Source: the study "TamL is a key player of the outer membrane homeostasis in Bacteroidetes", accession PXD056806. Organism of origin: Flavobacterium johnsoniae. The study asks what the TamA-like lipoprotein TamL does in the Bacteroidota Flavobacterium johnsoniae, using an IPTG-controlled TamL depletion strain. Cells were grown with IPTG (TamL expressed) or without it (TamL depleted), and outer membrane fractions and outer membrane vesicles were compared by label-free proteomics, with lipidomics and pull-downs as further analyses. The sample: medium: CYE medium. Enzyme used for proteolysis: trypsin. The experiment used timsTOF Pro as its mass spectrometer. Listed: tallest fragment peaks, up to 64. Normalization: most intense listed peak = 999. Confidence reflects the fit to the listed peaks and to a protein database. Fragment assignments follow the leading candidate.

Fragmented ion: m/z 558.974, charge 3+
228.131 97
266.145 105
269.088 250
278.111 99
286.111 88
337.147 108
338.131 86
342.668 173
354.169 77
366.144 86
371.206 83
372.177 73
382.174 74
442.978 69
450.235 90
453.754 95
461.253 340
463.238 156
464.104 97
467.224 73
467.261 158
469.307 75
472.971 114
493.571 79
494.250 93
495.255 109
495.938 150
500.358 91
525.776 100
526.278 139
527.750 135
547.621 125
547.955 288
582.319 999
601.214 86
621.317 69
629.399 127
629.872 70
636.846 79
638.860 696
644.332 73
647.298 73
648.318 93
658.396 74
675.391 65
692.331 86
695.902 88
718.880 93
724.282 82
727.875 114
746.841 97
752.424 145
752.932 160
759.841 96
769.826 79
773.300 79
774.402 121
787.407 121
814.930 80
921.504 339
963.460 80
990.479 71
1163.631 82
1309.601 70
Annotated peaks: y4 500.358, y5 +E 629.399, y7 +EY 921.504, y7++ 461.253, y8++ +E 525.776, y9 +L 1163.631, y9++ 582.319, y10++ +L 638.860, y12++ +NL 752.424, b3 +GNN 286.111, b3-NH3 269.088, b4-NH3 382.174, b5-NH3 495.255, internal LEE-H2O 354.169, internal LEE 372.177, y12++ 13C 752.932
Proposed peptide: GNNLLLEEYEKPKK (99%)
Molecular formula: C75H123N19O24
Share of listed intensity explained: 44%
Bond coverage: 8 of 13
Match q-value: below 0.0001
Observed mass: 1673.900 Da